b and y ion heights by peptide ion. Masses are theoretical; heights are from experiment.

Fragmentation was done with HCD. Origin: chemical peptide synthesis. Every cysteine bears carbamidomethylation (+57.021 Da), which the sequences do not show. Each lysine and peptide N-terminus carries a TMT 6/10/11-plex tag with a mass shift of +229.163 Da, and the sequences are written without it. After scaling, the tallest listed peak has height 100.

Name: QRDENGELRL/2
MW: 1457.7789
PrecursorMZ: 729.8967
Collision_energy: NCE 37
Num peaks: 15
288.20 53 y2
358.23 14 b1
401.29 100 y3
514.33 15 b2
529.76 30 b7++
586.30 18 b8++
587.35 12 y5
629.36 44 b3
664.35 52 b9++
701.39 22 y6
758.40 14 b4
830.44 33 y7
945.46 10 y8
1058.51 63 b7
1171.59 19 b8

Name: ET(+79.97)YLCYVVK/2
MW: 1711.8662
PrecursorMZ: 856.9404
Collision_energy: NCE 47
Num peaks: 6
359.21 82 b1
376.28 100 y1
475.34 58 y2
574.41 29 y3
737.48 21 y4
897.51 15 y5

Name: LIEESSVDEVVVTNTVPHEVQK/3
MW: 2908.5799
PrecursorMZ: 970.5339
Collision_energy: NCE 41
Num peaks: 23
343.25 20 b1
376.28 38 y1
435.26 20 y5++
456.34 17 b2
483.78 16 y6++
504.33 40 y2
585.38 28 b3
603.40 52 y3
714.42 40 b4
732.45 54 y4
801.46 27 b5
869.50 19 y5
888.49 40 b6
966.56 100 y6
987.56 25 b7
1065.63 3 y7
1102.58 46 b8
1166.67 3 y8
1203.63 6 b20++
1231.63 66 b9
1330.69 28 b10
1381.76 2 y10
1429.76 15 b11

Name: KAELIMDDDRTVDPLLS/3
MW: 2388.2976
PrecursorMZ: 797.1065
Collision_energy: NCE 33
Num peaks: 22
219.13 25 y2
294.22 4 b1++
329.74 4 b2++
394.26 43 b3++
429.27 7 y4
450.80 46 b4++
507.34 39 b5++
572.86 14 b6++
587.43 4 b1
630.38 43 b7++
687.89 46 b8++
745.40 18 b9++
787.51 7 b3
901.95 4 y16++
923.51 11 b12++
981.02 100 b13++
1015.54 11 y9
1029.55 18 b14++
1086.09 61 b15++
1245.60 4 y11
1376.64 7 y12
1489.72 4 y13

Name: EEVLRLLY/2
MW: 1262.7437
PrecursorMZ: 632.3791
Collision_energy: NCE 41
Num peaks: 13
182.08 11 y1
295.17 4 y2
359.21 17 b1
428.76 57 b5++
485.30 11 b6++
488.26 55 b2
541.84 10 b7++
564.35 10 y4
587.32 100 b3
677.43 9 y5
700.41 41 b4
776.50 21 y6
905.55 26 y7

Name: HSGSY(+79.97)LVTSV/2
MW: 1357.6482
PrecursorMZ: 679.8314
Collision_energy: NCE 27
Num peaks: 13
205.12 19 y2
306.17 20 y3
367.23 2 b1
421.18 36 b5++
477.72 100 b6++
527.25 55 b7++
577.78 30 b8++
598.31 3 b4
621.29 10 b9++
841.34 5 b5
954.43 18 b6
1053.50 32 b7
1154.54 5 b8

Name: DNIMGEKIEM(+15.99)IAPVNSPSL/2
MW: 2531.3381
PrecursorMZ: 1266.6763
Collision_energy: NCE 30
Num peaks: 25
219.13 4 y2
316.19 53 y3
345.20 24 b1
403.22 19 y4
459.24 4 b2
517.26 8 y5
572.32 11 b3
703.36 10 b4
713.38 100 y7
744.91 9 b9++
784.42 31 y8
818.43 18 b10++
874.97 39 b11++
910.49 89 b12++
959.01 5 b13++
1008.55 36 b14++
1065.57 34 b15++
1109.09 44 b16++
1201.13 8 b18++
1246.69 6 b7
1359.77 5 b8
1488.81 6 b9
1635.85 5 b10
1748.93 14 b11
1819.97 26 b12

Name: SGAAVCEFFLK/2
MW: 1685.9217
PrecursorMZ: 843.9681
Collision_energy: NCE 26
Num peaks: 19
317.20 26 b1
374.22 8 b2
376.28 100 y1
445.26 37 b3
489.36 42 y2
516.30 51 b4
615.37 73 b5
636.43 33 y3
775.40 24 b6
783.50 39 y4
904.44 54 b7
912.54 25 y5
1051.51 38 b8
1072.57 73 y6
1171.64 36 y7
1198.58 45 b9
1242.68 20 y8
1311.66 66 b10
1370.73 25 y10